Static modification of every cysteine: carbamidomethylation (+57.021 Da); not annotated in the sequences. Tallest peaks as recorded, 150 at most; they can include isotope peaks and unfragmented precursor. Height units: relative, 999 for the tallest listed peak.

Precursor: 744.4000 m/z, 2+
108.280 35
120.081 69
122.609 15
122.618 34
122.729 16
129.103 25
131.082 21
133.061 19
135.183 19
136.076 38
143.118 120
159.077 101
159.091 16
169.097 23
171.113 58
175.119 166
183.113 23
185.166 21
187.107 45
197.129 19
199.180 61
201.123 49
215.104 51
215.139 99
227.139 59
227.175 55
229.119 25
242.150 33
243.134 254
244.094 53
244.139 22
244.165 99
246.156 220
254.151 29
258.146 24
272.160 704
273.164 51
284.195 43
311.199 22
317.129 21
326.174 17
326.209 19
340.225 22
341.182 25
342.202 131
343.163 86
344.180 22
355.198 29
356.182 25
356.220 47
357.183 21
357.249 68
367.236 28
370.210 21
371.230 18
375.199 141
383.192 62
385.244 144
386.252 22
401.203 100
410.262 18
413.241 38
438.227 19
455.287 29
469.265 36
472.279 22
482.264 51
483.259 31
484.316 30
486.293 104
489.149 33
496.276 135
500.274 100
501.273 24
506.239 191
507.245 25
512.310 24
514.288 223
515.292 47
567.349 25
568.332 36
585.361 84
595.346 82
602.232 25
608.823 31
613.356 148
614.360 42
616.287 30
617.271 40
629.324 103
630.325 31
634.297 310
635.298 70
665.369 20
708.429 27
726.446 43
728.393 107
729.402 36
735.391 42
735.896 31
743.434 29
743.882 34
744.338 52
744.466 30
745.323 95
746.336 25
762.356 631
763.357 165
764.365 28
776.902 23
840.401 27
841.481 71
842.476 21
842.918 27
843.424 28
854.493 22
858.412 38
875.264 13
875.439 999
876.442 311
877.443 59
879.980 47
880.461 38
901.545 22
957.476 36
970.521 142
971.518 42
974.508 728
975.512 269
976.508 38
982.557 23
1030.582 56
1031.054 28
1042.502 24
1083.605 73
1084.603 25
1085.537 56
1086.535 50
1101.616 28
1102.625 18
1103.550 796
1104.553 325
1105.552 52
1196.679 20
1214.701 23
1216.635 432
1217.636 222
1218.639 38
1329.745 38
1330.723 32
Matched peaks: 175.12 (y1+), 246.16 (y2+), 375.20 (y3+), 506.24 (y4+), 634.30 (y5+), 762.36 (y6+), 875.44 (y7+), 438.23 (y7++), 974.51 (y8+), 1103.55 (y9+), 1216.64 (y10+), 608.82 (y10++), 665.37 (y11++), 159.08 (b2+), 272.16 (b3+), 385.24 (b4+), 514.29 (b5+), 613.36 (b6+), 726.45 (b7+), 854.49 (b8+), 982.56 (b9+), 616.29 (y5-H2O+), 617.27 (y5-NH3+), 858.41 (y7-NH3+), 957.48 (y8-NH3+), 1085.54 (y9-H2O+), 254.15 (b3-H2O+), 367.24 (b4-H2O+), 496.28 (b5-H2O+), 595.35 (b6-H2O+), 708.43 (b7-H2O+), 131.08 (a2+), 244.17 (a3+), 357.25 (a4+), 486.29 (a5+), 585.36 (a6+), 735.39 (prec-H2O++), 143.12 (internal GI-CO), 171.11 (internal GI), 199.18 (internal IL-CO), 201.12 (internal EV-CO), 215.14 (internal LE-CO), 227.18 (internal IL), 229.12 (internal EV), 242.15 (internal LQ), 243.13 (internal LE), 284.20 (internal GIL), 342.20 (internal LEV), 356.22 (internal ILE), 370.21 (internal LQQ), 413.24 (internal GILE), 455.29 (internal ILEV), 244.14 (internal LE 13C), 273.16 (b3+ 13C), 386.25 (b4+ 13C), 507.25 (y4+ 13C), 515.29 (b5+ 13C), 614.36 (b6+ 13C), 635.30 (y5+ 13C), 735.90 (prec-H2O++ 13C), 763.36 (y6+ 13C), 764.37 (y6+ 13C2), 876.44 (y7+ 13C), 877.44 (y7+ 13C2), 975.51 (y8+ 13C), 976.51 (y8+ 13C2), 1086.54 (y9-H2O+ 13C), 1104.55 (y9+ 13C), 1105.55 (y9+ 13C2), 1217.64 (y10+ 13C), 1218.64 (y10+ 13C2)
Best candidate: TGILEVLQQMEAR
ID confidence: 99%
Modified residues: none | Molecular formula: C63H110N18O21S | Calculated monoisotopic mass: 1486.7814 Da | Precursor mass error: +2.7 ppm | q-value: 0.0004 | Residues whose order the peaks leave open: T1-G2

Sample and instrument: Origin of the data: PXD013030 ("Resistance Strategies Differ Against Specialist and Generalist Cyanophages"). The sample: organism: Synechococcus; treatment: cyanophage infection. The digest was prepared with trypsin. Which instrument and fragmentation? Q Exactive and HCD.